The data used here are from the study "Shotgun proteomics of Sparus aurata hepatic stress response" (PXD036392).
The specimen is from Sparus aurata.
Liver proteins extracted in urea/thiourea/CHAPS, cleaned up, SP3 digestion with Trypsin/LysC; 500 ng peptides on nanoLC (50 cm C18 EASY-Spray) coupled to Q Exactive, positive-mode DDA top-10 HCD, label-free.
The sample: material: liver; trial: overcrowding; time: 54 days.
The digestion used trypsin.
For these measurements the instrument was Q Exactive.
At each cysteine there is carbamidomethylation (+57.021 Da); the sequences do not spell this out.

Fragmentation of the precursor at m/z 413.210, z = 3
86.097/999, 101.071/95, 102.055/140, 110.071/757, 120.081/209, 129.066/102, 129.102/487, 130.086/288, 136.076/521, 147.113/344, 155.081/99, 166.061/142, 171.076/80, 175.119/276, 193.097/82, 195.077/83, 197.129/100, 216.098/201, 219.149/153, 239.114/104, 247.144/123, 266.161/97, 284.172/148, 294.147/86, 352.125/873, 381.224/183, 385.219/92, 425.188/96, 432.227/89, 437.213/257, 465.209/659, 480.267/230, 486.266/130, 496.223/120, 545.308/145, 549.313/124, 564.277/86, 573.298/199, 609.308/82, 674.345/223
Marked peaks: 147.113 = y1+ | 284.172 = y2+ | 385.219 = y3+ | 486.266 = y4+ | 573.298 = y5+ | 674.345 = y6+ | 166.061 = b1+ | 352.125 = b3+ | 465.209 = b4+ | 564.277 = b5+ | 129.102 = y1-H2O+ | 130.086 = y1-NH3+ | 266.161 = y2-H2O+ | 437.213 = a4+ | 239.114 = int. TH | 86.097 = L/I immonium | 110.071 = H immonium
ID: (+27.99)-HADLVTSTTHK, probability 0.90
PTMs: formylation on the N-terminus; Molecular formula: C52H84N16O19; Theoretical neutral mass: 1236.6099 Da; Share of listed intensity explained: 63%; Taxon: Sparus aurata; Measured neutral mass: 1236.608 Da; Order taken from the database: A2-D3